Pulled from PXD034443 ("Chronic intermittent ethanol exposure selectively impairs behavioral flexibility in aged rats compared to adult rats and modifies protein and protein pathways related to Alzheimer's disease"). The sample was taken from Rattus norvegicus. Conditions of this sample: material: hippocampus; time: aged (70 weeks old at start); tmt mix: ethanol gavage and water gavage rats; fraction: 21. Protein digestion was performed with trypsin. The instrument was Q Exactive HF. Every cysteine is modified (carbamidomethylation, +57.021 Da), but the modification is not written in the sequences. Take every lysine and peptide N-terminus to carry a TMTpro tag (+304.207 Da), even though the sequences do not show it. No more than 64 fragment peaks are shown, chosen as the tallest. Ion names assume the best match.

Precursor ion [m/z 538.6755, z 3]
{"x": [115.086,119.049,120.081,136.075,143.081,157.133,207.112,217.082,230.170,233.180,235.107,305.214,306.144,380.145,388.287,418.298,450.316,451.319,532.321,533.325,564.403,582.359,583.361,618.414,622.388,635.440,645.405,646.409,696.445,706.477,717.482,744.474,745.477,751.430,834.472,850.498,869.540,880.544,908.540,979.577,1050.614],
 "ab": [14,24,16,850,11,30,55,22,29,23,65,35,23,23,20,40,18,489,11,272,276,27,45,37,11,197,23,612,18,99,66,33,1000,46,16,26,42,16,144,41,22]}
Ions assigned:
b4	745.477
Y immonium	136.075
b3	646.409
y1	451.319
y2	564.403
b2	533.325
y3	635.440
b5	908.540
y4	706.477
a4	717.482
int. YA	235.107
int. YA-CO	207.112
y5	869.540
b6	979.577
b1	418.298
a3	618.414
whole tag	305.214
int. YAA	306.144
b7	1050.614
a5	880.544
int. AA-CO	115.086
int. AA	143.081
Proposed peptides:
1. LDLVYAALK 99%
Elemental formula: C64[13C]14H130N12[15N]4O19 | Monoisotopic mass: 1613.0049 Da | Explained intensity: 91% | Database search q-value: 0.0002 | Protein match: Rho family-interacting cell polarization regulator 1 (Ripor1, Q4FZU8) | Location: 74-82 | Protein's organism: Rattus norvegicus | Measured neutral mass: 1613.005 Da | Residues the ladder does not order: none